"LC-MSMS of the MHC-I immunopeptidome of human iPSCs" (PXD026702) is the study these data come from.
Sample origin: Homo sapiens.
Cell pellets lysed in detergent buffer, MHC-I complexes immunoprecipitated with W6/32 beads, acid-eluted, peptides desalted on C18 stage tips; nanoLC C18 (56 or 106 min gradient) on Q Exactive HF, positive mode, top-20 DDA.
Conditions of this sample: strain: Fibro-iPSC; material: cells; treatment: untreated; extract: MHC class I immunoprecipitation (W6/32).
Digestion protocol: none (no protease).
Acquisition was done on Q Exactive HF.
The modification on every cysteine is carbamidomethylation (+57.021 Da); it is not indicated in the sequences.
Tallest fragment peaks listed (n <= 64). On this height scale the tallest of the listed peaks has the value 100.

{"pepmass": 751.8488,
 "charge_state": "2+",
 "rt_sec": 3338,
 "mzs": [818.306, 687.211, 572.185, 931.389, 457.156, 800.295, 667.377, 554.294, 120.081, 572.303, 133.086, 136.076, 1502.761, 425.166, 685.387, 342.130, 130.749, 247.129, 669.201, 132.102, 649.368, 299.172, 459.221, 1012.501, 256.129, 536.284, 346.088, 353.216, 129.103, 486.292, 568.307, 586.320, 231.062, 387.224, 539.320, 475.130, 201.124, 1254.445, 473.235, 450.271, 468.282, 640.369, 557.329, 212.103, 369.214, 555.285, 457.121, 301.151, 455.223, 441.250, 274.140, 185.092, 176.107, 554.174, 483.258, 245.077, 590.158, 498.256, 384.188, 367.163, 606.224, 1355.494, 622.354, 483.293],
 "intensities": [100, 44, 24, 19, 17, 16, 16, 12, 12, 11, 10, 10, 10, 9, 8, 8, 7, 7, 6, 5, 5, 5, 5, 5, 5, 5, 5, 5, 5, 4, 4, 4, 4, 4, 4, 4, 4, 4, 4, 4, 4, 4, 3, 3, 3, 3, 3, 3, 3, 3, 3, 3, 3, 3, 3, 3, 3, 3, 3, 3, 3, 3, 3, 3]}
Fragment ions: [(132.102, "y1+"), (247.129, "y2+"), (606.224, "y5+"), (818.306, "y7+"), (931.389, "y8+"), (299.172, "b3+"), (572.303, "b6+"), (685.387, "b7+"), (800.295, "y7-H2O+"), (483.258, "b5-H2O+"), (554.294, "b6-H2O+"), (667.377, "b7-H2O+"), (231.062, "internal-DD"), (245.077, "internal-DE"), (256.129, "internal-TTA-H2O"), (274.140, "internal-TTA"), (301.151, "internal-AQT"), (342.130, "internal-PDE"), (346.088, "internal-DDD"), (387.224, "internal-TTAL"), (457.156, "internal-PDED"), (475.130, "internal-DEDD"), (572.185, "internal-PDEDD"), (687.211, "internal-PDEDDD")]
Proposed sequence: VAQTTALPDEDDDL [90%]
Theoretical neutral mass: 1501.6784 Da | Matched intensity: 64% | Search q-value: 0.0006 | Protein match: GTP-binding nuclear protein Ran (RAN, P62826) | Residues: 203-216 | Order not shown by the fragments: V1-Q3, T4-A6, P8-D9, E10-D12